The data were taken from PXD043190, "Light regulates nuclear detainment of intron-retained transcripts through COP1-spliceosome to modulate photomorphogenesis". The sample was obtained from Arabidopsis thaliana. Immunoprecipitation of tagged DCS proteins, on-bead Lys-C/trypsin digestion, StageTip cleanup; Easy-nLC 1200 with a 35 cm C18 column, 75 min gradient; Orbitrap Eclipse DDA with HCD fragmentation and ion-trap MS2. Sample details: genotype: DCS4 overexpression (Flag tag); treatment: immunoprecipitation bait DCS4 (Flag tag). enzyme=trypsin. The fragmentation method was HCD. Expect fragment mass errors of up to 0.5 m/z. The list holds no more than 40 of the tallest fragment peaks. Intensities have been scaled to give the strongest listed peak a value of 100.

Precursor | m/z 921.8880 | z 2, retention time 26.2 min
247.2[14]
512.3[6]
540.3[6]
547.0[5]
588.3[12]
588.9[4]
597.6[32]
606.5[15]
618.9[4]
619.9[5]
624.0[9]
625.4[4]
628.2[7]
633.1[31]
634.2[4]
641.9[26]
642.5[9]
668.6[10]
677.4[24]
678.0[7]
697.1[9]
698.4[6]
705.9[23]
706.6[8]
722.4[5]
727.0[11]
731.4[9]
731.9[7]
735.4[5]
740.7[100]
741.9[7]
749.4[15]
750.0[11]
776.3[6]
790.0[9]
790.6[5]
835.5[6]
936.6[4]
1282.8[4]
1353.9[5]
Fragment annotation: 247.2 y2+ +VE | 624.0 y13++ | 540.3 b5+ | 698.4 b7+ +GT | 835.5 b8+ +H | 936.6 b9+ +T | 606.5 b12++ +SST | 1282.8 b13+ +A | 641.9 b13++ | 1353.9 b14+ +A | 677.4 b14++ | 705.9 b15++ +G | 633.1 b13-H2O++ | 668.6 b14-H2O++ | 697.1 b15-H2O++ | 790.0 b17-H2O++ | 512.3 a5+ | 597.6 b6+ or b12-H2O++ | 740.7 y16-H2O++ or b16-H2O++ | 749.4 y16++ or b16++
Proposed peptide: DDDGHGTHTSSTAAGSVVE (99%)
Modifications: none
Calculated mass: 1841.7664 Da
Explained intensity: 72%
Order not shown by the fragments: D1-H5, S10-T12, S16-V17, V18-E19